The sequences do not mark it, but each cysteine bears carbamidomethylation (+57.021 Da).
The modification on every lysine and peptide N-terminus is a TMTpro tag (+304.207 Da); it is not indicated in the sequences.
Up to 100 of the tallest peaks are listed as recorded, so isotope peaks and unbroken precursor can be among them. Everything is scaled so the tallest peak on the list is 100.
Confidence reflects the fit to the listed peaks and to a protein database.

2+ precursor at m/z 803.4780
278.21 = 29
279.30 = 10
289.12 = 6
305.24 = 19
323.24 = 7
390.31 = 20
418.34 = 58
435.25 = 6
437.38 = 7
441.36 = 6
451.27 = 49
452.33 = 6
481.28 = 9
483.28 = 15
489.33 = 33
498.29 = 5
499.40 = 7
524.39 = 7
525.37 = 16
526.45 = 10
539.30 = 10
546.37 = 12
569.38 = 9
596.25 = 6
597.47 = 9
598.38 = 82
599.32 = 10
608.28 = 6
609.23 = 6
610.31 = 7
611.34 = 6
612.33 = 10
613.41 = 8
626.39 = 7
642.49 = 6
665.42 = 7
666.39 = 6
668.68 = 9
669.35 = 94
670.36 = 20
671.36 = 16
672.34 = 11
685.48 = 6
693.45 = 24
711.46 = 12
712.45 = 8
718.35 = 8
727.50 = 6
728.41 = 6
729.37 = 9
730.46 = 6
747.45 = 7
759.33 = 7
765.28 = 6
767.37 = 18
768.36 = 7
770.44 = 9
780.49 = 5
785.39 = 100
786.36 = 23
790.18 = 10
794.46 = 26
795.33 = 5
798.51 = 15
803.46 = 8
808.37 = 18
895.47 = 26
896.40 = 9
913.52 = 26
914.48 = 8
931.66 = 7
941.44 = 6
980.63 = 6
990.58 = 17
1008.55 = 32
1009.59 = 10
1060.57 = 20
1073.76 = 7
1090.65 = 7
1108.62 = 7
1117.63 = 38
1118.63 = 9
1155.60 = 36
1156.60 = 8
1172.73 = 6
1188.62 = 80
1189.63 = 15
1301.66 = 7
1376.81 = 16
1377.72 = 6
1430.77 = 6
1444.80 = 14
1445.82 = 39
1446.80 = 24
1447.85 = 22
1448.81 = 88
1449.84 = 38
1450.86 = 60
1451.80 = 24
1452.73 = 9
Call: IAGFDSIFK [almost certain, 99%]
Molecular formula: C64[13C]14H122N12[15N]4O19; Theoretical neutral mass: 1604.9423 Da; Protein match: Mediator of RNA polymerase II transcription subunit 12 (MED12, Q93074); Protein's organism: Homo sapiens; Observed mass: 1604.941 Da
Matched peaks:
390.31,a1
418.34,b1
451.27,y1
452.33,y1 M+1
489.33,b2
546.37,b3
598.38,y2
599.32,y2 M+1
665.42,a4
693.45,b4 or y3-H2O
711.46,y3
794.46,p-H2O 2+
798.51,y4
808.37,b5
895.47,b6
896.40,b6 M+1
913.52,y5
914.48,y5 M+1
980.63,a7
990.58,b7-H2O
1008.55,b7
1009.59,b7 M+1
1060.57,y6
1117.63,y7
1118.63,y7 M+1
1155.60,b8
1156.60,b8 M+1
1188.62,y8
1189.63,y8 M+1

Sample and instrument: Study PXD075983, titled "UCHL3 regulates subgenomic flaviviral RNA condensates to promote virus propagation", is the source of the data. Species: Homo sapiens. The protease used was trypsin. Acquired on Q Exactive HF with CID. Fragment tolerance: 0.5 m/z.